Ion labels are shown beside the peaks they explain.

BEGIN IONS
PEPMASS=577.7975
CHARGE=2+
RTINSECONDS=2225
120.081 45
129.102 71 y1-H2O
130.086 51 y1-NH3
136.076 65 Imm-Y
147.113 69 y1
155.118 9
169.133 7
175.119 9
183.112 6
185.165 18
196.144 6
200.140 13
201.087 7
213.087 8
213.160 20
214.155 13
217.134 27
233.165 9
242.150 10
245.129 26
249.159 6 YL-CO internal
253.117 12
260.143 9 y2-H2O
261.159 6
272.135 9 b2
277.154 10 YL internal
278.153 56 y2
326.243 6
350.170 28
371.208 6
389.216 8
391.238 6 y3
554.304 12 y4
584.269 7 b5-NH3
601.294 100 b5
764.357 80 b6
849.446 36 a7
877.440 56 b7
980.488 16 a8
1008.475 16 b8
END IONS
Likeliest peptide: RDLTDYLMK [0.99]
Mods: none | Backbone bonds with an ion: 5 of 8 | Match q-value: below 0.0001

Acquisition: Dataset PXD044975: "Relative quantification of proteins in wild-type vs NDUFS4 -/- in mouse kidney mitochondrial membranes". Taxon: Mus musculus. Experimental condition: material: kidney mitochondrial membranes; genotype: Ndufs4 knockout (-/-); health: Leigh syndrome model; time: age 4-5 weeks. Proteins were proteolysed with trypsin. Measured on Q Exactive HF (HCD).